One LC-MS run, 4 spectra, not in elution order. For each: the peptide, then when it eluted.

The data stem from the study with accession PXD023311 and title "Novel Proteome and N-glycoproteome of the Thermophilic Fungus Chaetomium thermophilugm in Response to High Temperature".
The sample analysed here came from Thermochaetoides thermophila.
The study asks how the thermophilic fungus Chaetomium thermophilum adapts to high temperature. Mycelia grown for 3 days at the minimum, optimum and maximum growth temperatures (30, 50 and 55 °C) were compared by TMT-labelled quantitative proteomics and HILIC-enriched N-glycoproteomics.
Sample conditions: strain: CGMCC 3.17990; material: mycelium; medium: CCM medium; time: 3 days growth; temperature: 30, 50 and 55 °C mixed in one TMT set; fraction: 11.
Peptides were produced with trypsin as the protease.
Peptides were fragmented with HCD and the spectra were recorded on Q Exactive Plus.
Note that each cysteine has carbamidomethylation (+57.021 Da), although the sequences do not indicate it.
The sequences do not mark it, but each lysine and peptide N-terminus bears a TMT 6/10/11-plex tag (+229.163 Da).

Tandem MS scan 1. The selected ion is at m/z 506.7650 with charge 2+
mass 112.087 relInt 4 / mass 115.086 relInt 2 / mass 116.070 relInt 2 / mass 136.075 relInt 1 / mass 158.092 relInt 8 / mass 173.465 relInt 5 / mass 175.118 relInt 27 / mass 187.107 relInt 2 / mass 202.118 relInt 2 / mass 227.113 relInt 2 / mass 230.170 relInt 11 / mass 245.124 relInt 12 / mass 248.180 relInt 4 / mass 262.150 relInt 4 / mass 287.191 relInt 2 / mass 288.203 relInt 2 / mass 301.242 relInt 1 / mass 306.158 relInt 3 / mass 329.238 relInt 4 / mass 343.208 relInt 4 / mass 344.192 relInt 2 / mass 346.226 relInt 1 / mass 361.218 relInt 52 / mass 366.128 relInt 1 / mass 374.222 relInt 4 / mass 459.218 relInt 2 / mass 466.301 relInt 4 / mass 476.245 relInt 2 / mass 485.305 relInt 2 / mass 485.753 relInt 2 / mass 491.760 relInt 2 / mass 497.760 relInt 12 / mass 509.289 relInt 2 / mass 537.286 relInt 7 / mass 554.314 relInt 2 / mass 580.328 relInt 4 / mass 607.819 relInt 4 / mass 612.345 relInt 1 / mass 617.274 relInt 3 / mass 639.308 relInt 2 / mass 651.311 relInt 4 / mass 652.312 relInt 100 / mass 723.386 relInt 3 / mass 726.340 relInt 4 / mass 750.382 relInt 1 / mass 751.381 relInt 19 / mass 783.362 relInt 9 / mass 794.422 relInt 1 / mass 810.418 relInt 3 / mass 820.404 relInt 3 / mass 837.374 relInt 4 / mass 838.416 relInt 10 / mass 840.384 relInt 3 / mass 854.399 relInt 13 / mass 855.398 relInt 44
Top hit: GSYDVSR, probability 99%
Ion assignments:
mass 112.087 relInt 4 assignment Imm-R-NH3 / mass 115.086 relInt 2 assignment ? / mass 116.070 relInt 2 assignment ? / mass 136.075 relInt 1 assignment Imm-Y / mass 158.092 relInt 8 assignment y1-NH3 / mass 173.465 relInt 5 assignment ? / mass 175.118 relInt 27 assignment y1 / mass 187.107 relInt 2 assignment VS internal / mass 202.118 relInt 2 assignment ? / mass 227.113 relInt 2 assignment ? / mass 230.170 relInt 11 assignment intact tag / mass 245.124 relInt 12 assignment y2-NH3 / mass 248.180 relInt 4 assignment ? / mass 262.150 relInt 4 assignment y2 / mass 287.191 relInt 2 assignment b1 / mass 288.203 relInt 2 assignment ? / mass 301.242 relInt 1 assignment ? / mass 306.158 relInt 3 assignment ? / mass 329.238 relInt 4 assignment ? / mass 343.208 relInt 4 assignment y3-H2O / mass 344.192 relInt 2 assignment y3-NH3 / mass 346.226 relInt 1 assignment a2 / mass 361.218 relInt 52 assignment y3 / mass 366.128 relInt 1 assignment SYD internal / mass 374.222 relInt 4 assignment b2 / mass 459.218 relInt 2 assignment y4-NH3 / mass 466.301 relInt 4 assignment ? / mass 476.245 relInt 2 assignment y4 / mass 485.305 relInt 2 assignment ? / mass 485.753 relInt 2 assignment ? / mass 491.760 relInt 2 assignment ? / mass 497.760 relInt 12 assignment parent-H2O²⁺ / mass 509.289 relInt 2 assignment a3 / mass 537.286 relInt 7 assignment b3 / mass 554.314 relInt 2 assignment ? / mass 580.328 relInt 4 assignment ? / mass 607.819 relInt 4 assignment ? / mass 612.345 relInt 1 assignment ? / mass 617.274 relInt 3 assignment ? / mass 639.308 relInt 2 assignment y5 / mass 651.311 relInt 4 assignment ? / mass 652.312 relInt 100 assignment b4 / mass 723.386 relInt 3 assignment a5 / mass 726.340 relInt 4 assignment y6 / mass 750.382 relInt 1 assignment ? / mass 751.381 relInt 19 assignment b5 / mass 783.362 relInt 9 assignment ? / mass 794.422 relInt 1 assignment ? / mass 810.418 relInt 3 assignment a6 / mass 820.404 relInt 3 assignment b6-H2O / mass 837.374 relInt 4 assignment ? / mass 838.416 relInt 10 assignment b6 / mass 840.384 relInt 3 assignment ? / mass 854.399 relInt 13 assignment ? / mass 855.398 relInt 44 assignment ?
Retention time: 9.3 min

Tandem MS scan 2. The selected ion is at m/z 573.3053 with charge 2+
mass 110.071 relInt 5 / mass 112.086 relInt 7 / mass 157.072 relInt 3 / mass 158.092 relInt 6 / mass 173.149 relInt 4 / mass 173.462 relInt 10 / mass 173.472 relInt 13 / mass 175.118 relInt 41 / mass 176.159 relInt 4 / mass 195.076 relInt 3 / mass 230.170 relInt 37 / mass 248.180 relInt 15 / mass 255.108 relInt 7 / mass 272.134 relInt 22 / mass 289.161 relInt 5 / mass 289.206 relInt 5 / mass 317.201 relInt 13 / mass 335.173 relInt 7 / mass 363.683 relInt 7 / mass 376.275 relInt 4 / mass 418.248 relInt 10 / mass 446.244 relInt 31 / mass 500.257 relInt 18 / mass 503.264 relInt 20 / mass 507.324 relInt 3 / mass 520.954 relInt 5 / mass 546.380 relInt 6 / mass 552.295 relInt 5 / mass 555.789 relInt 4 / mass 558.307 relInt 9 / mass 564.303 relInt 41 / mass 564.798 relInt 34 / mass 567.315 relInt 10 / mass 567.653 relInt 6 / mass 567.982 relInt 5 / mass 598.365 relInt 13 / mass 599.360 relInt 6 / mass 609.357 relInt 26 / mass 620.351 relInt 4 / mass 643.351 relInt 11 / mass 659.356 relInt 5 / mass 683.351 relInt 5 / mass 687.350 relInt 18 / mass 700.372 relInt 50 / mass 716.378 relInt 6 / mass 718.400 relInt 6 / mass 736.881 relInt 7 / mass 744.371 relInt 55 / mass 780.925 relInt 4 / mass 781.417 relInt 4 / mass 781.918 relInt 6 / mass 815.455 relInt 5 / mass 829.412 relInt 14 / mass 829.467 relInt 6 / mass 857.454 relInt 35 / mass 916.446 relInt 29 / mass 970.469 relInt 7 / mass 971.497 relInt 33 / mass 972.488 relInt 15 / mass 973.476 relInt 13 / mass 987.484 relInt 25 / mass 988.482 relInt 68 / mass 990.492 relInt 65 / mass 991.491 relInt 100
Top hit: SEGPSGLNR, probability 99%
Ion assignments:
mass 110.071 relInt 5 assignment ? / mass 112.086 relInt 7 assignment Imm-R-NH3 / mass 157.072 relInt 3 assignment ? / mass 158.092 relInt 6 assignment y1-NH3 / mass 173.149 relInt 4 assignment ? / mass 173.462 relInt 10 assignment ? / mass 173.472 relInt 13 assignment ? / mass 175.118 relInt 41 assignment y1 / mass 176.159 relInt 4 assignment ? / mass 195.076 relInt 3 assignment ? / mass 230.170 relInt 37 assignment intact tag / mass 248.180 relInt 15 assignment ? / mass 255.108 relInt 7 assignment ? / mass 272.134 relInt 22 assignment y2-NH3 / mass 289.161 relInt 5 assignment y2 / mass 289.206 relInt 5 assignment a1 / mass 317.201 relInt 13 assignment b1 / mass 335.173 relInt 7 assignment ? / mass 363.683 relInt 7 assignment ? / mass 376.275 relInt 4 assignment ? / mass 418.248 relInt 10 assignment a2 / mass 446.244 relInt 31 assignment b2 / mass 500.257 relInt 18 assignment ? / mass 503.264 relInt 20 assignment b3 / mass 507.324 relInt 3 assignment ? / mass 520.954 relInt 5 assignment ? / mass 546.380 relInt 6 assignment ? / mass 552.295 relInt 5 assignment ? / mass 555.789 relInt 4 assignment ? / mass 558.307 relInt 9 assignment ? / mass 564.303 relInt 41 assignment parent-H2O²⁺ / mass 564.798 relInt 34 assignment parent-NH3²⁺ / mass 567.315 relInt 10 assignment ? / mass 567.653 relInt 6 assignment ? / mass 567.982 relInt 5 assignment ? / mass 598.365 relInt 13 assignment ? / mass 599.360 relInt 6 assignment ? / mass 609.357 relInt 26 assignment ? / mass 620.351 relInt 4 assignment ? / mass 643.351 relInt 11 assignment y6 / mass 659.356 relInt 5 assignment a5 / mass 683.351 relInt 5 assignment y7-NH3 / mass 687.350 relInt 18 assignment b5 / mass 700.372 relInt 50 assignment y7 / mass 716.378 relInt 6 assignment a6 / mass 718.400 relInt 6 assignment ? / mass 736.881 relInt 7 assignment ? / mass 744.371 relInt 55 assignment b6 / mass 780.925 relInt 4 assignment ? / mass 781.417 relInt 4 assignment ? / mass 781.918 relInt 6 assignment ? / mass 815.455 relInt 5 assignment ? / mass 829.412 relInt 14 assignment y8 / mass 829.467 relInt 6 assignment ? / mass 857.454 relInt 35 assignment b7 / mass 916.446 relInt 29 assignment ? / mass 970.469 relInt 7 assignment ? / mass 971.497 relInt 33 assignment b8 / mass 972.488 relInt 15 assignment ? / mass 973.476 relInt 13 assignment ? / mass 987.484 relInt 25 assignment ? / mass 988.482 relInt 68 assignment ? / mass 990.492 relInt 65 assignment ? / mass 991.491 relInt 100 assignment ?
Retention time: 9.0 min

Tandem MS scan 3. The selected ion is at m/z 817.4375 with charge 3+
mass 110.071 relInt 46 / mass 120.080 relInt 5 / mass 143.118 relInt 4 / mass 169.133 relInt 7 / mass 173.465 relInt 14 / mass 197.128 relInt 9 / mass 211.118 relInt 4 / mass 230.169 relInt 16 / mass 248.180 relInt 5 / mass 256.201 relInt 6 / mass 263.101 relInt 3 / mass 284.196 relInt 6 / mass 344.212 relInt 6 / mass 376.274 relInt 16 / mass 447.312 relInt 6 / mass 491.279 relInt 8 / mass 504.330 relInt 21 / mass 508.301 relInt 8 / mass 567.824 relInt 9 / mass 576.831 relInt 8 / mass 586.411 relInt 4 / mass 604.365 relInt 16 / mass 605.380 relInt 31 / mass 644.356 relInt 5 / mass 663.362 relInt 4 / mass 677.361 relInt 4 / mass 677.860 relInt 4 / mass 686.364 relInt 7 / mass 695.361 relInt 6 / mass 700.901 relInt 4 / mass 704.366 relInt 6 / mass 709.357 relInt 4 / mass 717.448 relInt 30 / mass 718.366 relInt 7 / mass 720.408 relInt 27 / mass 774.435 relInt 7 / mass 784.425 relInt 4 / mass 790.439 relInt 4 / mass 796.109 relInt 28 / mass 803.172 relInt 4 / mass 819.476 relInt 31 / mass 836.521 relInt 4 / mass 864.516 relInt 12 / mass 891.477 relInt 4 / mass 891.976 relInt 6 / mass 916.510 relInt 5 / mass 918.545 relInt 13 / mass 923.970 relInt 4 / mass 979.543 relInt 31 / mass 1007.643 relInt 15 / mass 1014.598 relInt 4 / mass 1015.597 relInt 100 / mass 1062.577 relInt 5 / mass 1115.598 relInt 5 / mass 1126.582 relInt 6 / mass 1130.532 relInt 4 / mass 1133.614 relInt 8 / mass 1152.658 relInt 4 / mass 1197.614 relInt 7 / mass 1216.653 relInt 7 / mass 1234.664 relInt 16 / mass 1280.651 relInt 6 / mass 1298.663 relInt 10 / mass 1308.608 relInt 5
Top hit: NFLLFDM[+15.9949]ATHPVVDTGAK, probability 99%
Ion assignments:
mass 110.071 relInt 46 assignment Imm-H / mass 120.080 relInt 5 assignment Imm-F / mass 143.118 relInt 4 assignment ? / mass 169.133 relInt 7 assignment PV-CO internal / mass 173.465 relInt 14 assignment ? / mass 197.128 relInt 9 assignment PV internal / mass 211.118 relInt 4 assignment ? / mass 230.169 relInt 16 assignment intact tag / mass 248.180 relInt 5 assignment ? / mass 256.201 relInt 6 assignment ? / mass 263.101 relInt 3 assignment FD internal / mass 284.196 relInt 6 assignment ? / mass 344.212 relInt 6 assignment b1 / mass 376.274 relInt 16 assignment y1 / mass 447.312 relInt 6 assignment y2 / mass 491.279 relInt 8 assignment b2 / mass 504.330 relInt 21 assignment y3 / mass 508.301 relInt 8 assignment y8²⁺ / mass 567.824 relInt 9 assignment y9-H2O²⁺ / mass 576.831 relInt 8 assignment y9²⁺ / mass 586.411 relInt 4 assignment ? / mass 604.365 relInt 16 assignment b3 / mass 605.380 relInt 31 assignment y4 / mass 644.356 relInt 5 assignment ? / mass 663.362 relInt 4 assignment ? / mass 677.361 relInt 4 assignment ? / mass 677.860 relInt 4 assignment ? / mass 686.364 relInt 7 assignment ? / mass 695.361 relInt 6 assignment ? / mass 700.901 relInt 4 assignment ? / mass 704.366 relInt 6 assignment ? / mass 709.357 relInt 4 assignment b10-H2O²⁺ / mass 717.448 relInt 30 assignment b4 / mass 718.366 relInt 7 assignment b10²⁺ / mass 720.408 relInt 27 assignment y5 / mass 774.435 relInt 7 assignment ? / mass 784.425 relInt 4 assignment ? / mass 790.439 relInt 4 assignment ? / mass 796.109 relInt 28 assignment parent-CH4SO³⁺ / mass 803.172 relInt 4 assignment ? / mass 819.476 relInt 31 assignment y6 / mass 836.521 relInt 4 assignment a5 / mass 864.516 relInt 12 assignment b5 / mass 891.477 relInt 4 assignment ? / mass 891.976 relInt 6 assignment ? / mass 916.510 relInt 5 assignment ? / mass 918.545 relInt 13 assignment y7 / mass 923.970 relInt 4 assignment ? / mass 979.543 relInt 31 assignment b6 / mass 1007.643 relInt 15 assignment ? / mass 1014.598 relInt 4 assignment ? / mass 1015.597 relInt 100 assignment y8 / mass 1062.577 relInt 5 assignment b7-CH4SO / mass 1115.598 relInt 5 assignment ? / mass 1126.582 relInt 6 assignment b7 / mass 1130.532 relInt 4 assignment ? / mass 1133.614 relInt 8 assignment b8-CH4SO / mass 1152.658 relInt 4 assignment y9 / mass 1197.614 relInt 7 assignment b8 / mass 1216.653 relInt 7 assignment ? / mass 1234.664 relInt 16 assignment b9-CH4SO / mass 1280.651 relInt 6 assignment b9-H2O / mass 1298.663 relInt 10 assignment b9 / mass 1308.608 relInt 5 assignment ?
Retention time: 28.2 min

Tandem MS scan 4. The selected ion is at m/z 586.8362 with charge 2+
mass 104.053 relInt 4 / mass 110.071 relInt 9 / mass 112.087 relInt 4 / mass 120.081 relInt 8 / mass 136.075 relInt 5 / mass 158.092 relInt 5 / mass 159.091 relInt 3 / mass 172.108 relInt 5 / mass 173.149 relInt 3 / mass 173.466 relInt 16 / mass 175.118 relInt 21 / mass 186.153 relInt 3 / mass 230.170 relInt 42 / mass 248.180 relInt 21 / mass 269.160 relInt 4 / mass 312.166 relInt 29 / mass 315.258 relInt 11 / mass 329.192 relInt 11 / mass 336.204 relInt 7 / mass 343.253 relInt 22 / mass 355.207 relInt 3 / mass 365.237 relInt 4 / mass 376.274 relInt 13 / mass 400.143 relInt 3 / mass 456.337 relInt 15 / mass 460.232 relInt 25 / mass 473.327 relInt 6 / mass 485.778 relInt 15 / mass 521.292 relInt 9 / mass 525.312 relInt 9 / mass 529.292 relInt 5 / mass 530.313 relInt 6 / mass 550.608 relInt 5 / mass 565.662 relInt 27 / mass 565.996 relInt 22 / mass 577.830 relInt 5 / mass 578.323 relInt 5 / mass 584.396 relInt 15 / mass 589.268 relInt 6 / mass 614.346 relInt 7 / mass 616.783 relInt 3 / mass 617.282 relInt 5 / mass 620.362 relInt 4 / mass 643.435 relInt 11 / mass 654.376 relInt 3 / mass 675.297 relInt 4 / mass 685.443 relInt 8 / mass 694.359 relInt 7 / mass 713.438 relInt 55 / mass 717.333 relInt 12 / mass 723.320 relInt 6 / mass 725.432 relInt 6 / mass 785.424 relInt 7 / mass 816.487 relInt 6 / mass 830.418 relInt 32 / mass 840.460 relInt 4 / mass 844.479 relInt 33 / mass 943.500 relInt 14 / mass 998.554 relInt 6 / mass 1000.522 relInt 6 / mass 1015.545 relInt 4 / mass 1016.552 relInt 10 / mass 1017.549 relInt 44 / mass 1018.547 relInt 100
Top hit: LLQEMPGR, probability 99%
Ion assignments:
mass 104.053 relInt 4 assignment Imm-M / mass 110.071 relInt 9 assignment ? / mass 112.087 relInt 4 assignment Imm-R-NH3 / mass 120.081 relInt 8 assignment ? / mass 136.075 relInt 5 assignment ? / mass 158.092 relInt 5 assignment y1-NH3 / mass 159.091 relInt 3 assignment ? / mass 172.108 relInt 5 assignment ? / mass 173.149 relInt 3 assignment ? / mass 173.466 relInt 16 assignment ? / mass 175.118 relInt 21 assignment y1 / mass 186.153 relInt 3 assignment ? / mass 230.170 relInt 42 assignment intact tag / mass 248.180 relInt 21 assignment ? / mass 269.160 relInt 4 assignment ? / mass 312.166 relInt 29 assignment y3-NH3 / mass 315.258 relInt 11 assignment a1 / mass 329.192 relInt 11 assignment y3 / mass 336.204 relInt 7 assignment ? / mass 343.253 relInt 22 assignment b1 / mass 355.207 relInt 3 assignment ? / mass 365.237 relInt 4 assignment ? / mass 376.274 relInt 13 assignment ? / mass 400.143 relInt 3 assignment ? / mass 456.337 relInt 15 assignment b2 / mass 460.232 relInt 25 assignment y4 / mass 473.327 relInt 6 assignment ? / mass 485.778 relInt 15 assignment ? / mass 521.292 relInt 9 assignment ? / mass 525.312 relInt 9 assignment ? / mass 529.292 relInt 5 assignment ? / mass 530.313 relInt 6 assignment ? / mass 550.608 relInt 5 assignment ? / mass 565.662 relInt 27 assignment ? / mass 565.996 relInt 22 assignment ? / mass 577.830 relInt 5 assignment parent-H2O²⁺ / mass 578.323 relInt 5 assignment parent-NH3²⁺ / mass 584.396 relInt 15 assignment b3 / mass 589.268 relInt 6 assignment ? / mass 614.346 relInt 7 assignment ? / mass 616.783 relInt 3 assignment ? / mass 617.282 relInt 5 assignment ? / mass 620.362 relInt 4 assignment ? / mass 643.435 relInt 11 assignment ? / mass 654.376 relInt 3 assignment ? / mass 675.297 relInt 4 assignment ? / mass 685.443 relInt 8 assignment a4 / mass 694.359 relInt 7 assignment ? / mass 713.438 relInt 55 assignment b4 / mass 717.333 relInt 12 assignment y6 / mass 723.320 relInt 6 assignment ? / mass 725.432 relInt 6 assignment ? / mass 785.424 relInt 7 assignment ? / mass 816.487 relInt 6 assignment a5 / mass 830.418 relInt 32 assignment y7 / mass 840.460 relInt 4 assignment ? / mass 844.479 relInt 33 assignment b5 / mass 943.500 relInt 14 assignment ? / mass 998.554 relInt 6 assignment b7 / mass 1000.522 relInt 6 assignment ? / mass 1015.545 relInt 4 assignment ? / mass 1016.552 relInt 10 assignment ? / mass 1017.549 relInt 44 assignment ? / mass 1018.547 relInt 100 assignment ?
Retention time: 20.9 min